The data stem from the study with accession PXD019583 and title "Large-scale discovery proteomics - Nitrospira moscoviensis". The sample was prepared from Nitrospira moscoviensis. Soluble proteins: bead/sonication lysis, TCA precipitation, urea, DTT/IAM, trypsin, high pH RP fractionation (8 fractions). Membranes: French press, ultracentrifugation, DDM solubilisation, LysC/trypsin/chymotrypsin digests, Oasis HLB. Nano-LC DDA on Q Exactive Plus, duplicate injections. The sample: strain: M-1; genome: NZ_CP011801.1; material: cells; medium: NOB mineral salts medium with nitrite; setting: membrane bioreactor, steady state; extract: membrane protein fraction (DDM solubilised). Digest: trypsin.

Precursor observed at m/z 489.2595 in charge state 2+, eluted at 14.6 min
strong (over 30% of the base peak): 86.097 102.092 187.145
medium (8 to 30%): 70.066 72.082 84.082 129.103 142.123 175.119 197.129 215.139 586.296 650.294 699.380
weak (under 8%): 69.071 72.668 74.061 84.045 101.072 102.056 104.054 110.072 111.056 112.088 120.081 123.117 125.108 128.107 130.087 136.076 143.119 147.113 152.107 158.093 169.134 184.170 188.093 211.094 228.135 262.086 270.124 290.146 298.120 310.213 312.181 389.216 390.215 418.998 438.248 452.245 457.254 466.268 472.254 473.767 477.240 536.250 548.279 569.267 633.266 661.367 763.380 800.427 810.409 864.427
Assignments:
| m/z | ion |
|---|---|
| 86.097 | imm. L/I |
| 187.145 | a(2) |
| 175.119 | y(1) |
| 586.296 | y(5)-CH4SO |
| 215.139 | b(2) |
| 699.380 | y(6)-CH4SO |
| 650.294 | y(5) |
| 197.129 | b(2)-H2O |
| 72.082 | imm. V |
| 763.380 | y(6) |
| 800.427 | y(7)-CH4SO |
| 74.061 | imm. T |
| 389.216 | y(3) |
| 290.146 | y(2) |
| 536.250 | y(4) |
| 472.254 | y(4)-CH4SO |
| 864.427 | y(7) |
| 310.213 | b(3)-H2O |
| 112.088 | imm. R-NH3 |
| 262.086 | int. NM(ox) |
| 228.135 | int. IN |
| 633.266 | y(5)-NH3 |
| 158.093 | y(1)-NH3 |
| 104.054 | imm. M |
Match: LTINM(ox)VDR
ID confidence: 99%
Calculated mass: 976.5012 Da | Precursor mass error: +3.4 ppm | Share of listed intensity explained: 61% | Backbone bonds with an ion: 7 of 7 | Observed mass: 976.504 Da | Residues the ladder does not order: none